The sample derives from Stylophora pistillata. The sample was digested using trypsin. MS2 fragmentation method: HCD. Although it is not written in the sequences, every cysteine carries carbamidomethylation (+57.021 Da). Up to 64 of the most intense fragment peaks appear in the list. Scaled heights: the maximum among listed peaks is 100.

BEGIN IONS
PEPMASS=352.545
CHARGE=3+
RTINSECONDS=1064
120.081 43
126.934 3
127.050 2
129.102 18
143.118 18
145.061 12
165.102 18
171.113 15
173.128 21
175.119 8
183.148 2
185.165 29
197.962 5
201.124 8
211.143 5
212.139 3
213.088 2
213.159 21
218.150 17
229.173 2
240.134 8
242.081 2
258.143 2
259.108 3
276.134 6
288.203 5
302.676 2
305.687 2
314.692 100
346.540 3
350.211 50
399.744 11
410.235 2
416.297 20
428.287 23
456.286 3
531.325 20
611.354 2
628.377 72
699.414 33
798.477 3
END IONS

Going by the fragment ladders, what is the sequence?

The neutral mass calculated from the precursor m/z 352.545 and charge 3+ is 1054.613 Da.

We read the y series from the C-terminus, starting from water plus a proton (19.018):
y1 175.119: +156.101 = R
y2 288.203: +113.084 = L/I
y3 416.297: +128.094 = K
y4 531.325: +115.028 = D
y5 628.377: +97.052 = P
y6 699.414: +71.037 = A
y7 798.477: +99.063 = V
Delta mass, final y ion to intact peptide (MH+): 257.14 = a gap, perhaps E + K, or R + T

b series | from N-terminus | start H+ (1.007):
b2 145.061: +144.054 = a gap, perhaps G + S
b3 258.143: +113.082 = L/I

Sequence with mass gaps: {144.054}LVAPDKLR. Any L could be I.

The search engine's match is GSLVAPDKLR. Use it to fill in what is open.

- GS: calculated 144.053, observed 144.054
Peptide mass: 1054.613 Da (calculated).

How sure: 0.99
Interpreted peaks:
mz,ion
175.119,y1
288.203,y2
416.297,y3
531.325,y4
628.377,y5
314.692,y5^2
699.414,y6
350.211,y6^2
798.477,y7
399.744,y7^2
456.286,y8^2
145.061,b2
258.143,b3
611.354,y5-NH3
305.687,y5-H2O^2
127.050,b2-H2O
240.134,b3-H2O
410.235,b5-H2O
346.540,p-H2O^3
143.118,internal VA-CO
171.113,internal VA
173.128,internal SL-CO
185.165,internal LV-CO
201.124,internal SL
213.088,internal PD
213.159,internal LV